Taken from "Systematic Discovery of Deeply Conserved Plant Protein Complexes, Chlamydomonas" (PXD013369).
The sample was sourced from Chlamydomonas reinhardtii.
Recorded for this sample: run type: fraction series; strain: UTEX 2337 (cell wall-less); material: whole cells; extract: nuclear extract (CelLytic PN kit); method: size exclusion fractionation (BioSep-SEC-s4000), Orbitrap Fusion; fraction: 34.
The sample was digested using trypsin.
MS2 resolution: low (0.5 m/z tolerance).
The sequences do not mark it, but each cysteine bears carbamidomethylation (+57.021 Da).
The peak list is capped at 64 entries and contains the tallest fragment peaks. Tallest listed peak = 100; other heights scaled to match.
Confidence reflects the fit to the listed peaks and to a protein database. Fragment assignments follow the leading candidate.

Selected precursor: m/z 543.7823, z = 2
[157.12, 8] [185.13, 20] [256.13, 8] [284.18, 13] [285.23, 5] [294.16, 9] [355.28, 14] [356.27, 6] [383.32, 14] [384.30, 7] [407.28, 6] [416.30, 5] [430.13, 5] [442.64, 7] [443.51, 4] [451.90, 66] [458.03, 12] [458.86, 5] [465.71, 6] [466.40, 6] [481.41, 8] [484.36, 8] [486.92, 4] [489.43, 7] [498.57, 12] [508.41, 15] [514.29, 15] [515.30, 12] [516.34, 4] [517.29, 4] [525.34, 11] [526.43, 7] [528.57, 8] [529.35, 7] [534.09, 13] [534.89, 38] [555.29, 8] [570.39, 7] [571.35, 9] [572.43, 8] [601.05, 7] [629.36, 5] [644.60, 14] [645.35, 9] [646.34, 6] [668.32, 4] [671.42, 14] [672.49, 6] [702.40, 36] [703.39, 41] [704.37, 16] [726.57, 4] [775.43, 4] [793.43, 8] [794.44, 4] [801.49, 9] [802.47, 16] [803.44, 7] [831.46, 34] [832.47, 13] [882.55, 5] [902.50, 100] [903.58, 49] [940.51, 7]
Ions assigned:
294.16,y2
407.28,y3
570.39,y4
671.42,y5
831.46,y6
902.50,y7
451.90,y7++
508.41,y8++
185.13,b2
256.13,b3
793.43,b7
940.51,b8
775.43,b7-H2O
157.12,a2
534.89,precursor-H2O++
672.49,y5 iso1
794.44,b7 iso1
832.47,y6 iso1
903.58,y7 iso1
Assignment: ALACTYLFK (high, 99%)
PTMs: only the fixed ones
Formula: C51H79N11O13S
Theoretical neutral mass: 1085.5580 Da
Precursor error: -7.3 ppm
Matched intensity: 49%
Backbone bonds with an ion: 8 of 8
From protein: Ribosomal protein L1 (CHLRE_07g314100v5, A8I645)
Protein's organism: Chlamydomonas reinhardtii
Neutral mass: 1085.550 Da
Residues whose order the peaks leave open: none